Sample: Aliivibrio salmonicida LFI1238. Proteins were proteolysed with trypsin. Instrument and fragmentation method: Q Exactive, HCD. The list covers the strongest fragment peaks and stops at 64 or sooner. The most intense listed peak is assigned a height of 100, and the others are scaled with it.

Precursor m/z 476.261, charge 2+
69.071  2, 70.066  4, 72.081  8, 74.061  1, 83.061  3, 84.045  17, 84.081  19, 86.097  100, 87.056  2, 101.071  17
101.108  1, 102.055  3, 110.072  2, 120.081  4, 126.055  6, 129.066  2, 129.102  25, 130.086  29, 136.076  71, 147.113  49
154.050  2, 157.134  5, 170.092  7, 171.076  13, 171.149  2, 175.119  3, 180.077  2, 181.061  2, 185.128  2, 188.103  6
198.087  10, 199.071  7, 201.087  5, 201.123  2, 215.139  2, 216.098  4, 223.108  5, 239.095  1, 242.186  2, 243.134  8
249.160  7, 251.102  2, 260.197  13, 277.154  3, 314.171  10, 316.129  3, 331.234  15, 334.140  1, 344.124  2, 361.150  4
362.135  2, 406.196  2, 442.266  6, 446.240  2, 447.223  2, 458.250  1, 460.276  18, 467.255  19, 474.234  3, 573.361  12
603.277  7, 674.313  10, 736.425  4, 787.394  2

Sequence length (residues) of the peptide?
The peptide has 8 residues.

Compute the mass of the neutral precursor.
Computed: 950.507 Da. Method: (m/z − 1.00728) × 2.

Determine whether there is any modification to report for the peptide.
No, none.

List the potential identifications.
QSYLEAIK
Chance of being right: 99%

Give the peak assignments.
84.045	immonium E-18
84.081	immonium K-17
86.097	immonium L/I
101.071	a1
101.108	immonium K
102.055	immonium E
129.102	y1-18
130.086	y1-17
136.076	immonium Y
147.113	y1
157.134	int. AI-28
185.128	int. AI
188.103	a2
198.087	b2-18
199.071	b2-17
201.087	int. EA
215.139	int. LE-28
216.098	b2
223.108	int. SY-28
242.186	y2-18
243.134	int. LE
249.160	int. YL-28
251.102	int. SY
260.197	y2
277.154	int. YL
314.171	int. LEA
331.234	y3
361.150	b3-18
362.135	b3-17
406.196	int. YLE
442.266	y4-18
460.276	y4
467.255	precursor-18^2
474.234	b4-18
573.361	y5
603.277	b5-18
674.313	b6-18
736.425	y6
787.394	b7-18